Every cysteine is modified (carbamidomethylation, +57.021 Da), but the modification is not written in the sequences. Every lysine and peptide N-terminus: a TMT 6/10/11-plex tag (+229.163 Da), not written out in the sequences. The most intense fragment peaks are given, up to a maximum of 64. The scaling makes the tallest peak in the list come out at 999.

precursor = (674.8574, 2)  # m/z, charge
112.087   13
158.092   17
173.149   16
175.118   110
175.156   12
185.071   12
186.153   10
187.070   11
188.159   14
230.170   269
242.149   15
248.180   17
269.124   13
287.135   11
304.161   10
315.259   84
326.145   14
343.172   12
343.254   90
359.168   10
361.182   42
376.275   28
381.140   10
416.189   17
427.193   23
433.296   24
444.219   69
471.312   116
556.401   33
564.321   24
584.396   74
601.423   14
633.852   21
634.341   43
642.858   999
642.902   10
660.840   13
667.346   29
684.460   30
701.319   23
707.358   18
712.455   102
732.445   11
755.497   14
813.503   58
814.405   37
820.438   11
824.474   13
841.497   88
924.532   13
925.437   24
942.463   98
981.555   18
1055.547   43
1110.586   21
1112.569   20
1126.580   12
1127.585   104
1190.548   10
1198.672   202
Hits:
  IQLQEM(ox)GER, confident
Molecular formula: C53[13C]4H98N15[15N]O19S; Theoretical neutral mass: 1347.7019 Da; Bonds covered: 8 of 8
Ions assigned: {"112.09": "R-NH3 immonium", "158.09": "y1-NH3", "175.12": "y1", "230.17": "cleaved tag", "287.14": "y2-NH3", "304.16": "y2", "315.26": "a1", "343.17": "y3-H2O", "343.25": "b1", "361.18": "y3", "444.22": "y4-CH4SO", "471.31": "b2", "556.40": "a3", "584.40": "b3", "642.86": "parent-CH4SO 2+", "684.46": "a4", "701.32": "y6-CH4SO", "712.46": "b4", "813.50": "a5", "814.41": "y7-CH4SO", "824.47": "b5-NH3", "841.50": "b5", "924.53": "b6-CH4SO", "942.46": "y8-CH4SO", "981.56": "b7-CH4SO"}

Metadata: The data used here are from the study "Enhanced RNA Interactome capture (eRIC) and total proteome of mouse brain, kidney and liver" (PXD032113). Sample origin: Mus musculus. Peptides were generated by digestion with trypsin. Data were collected on Orbitrap Fusion Lumos.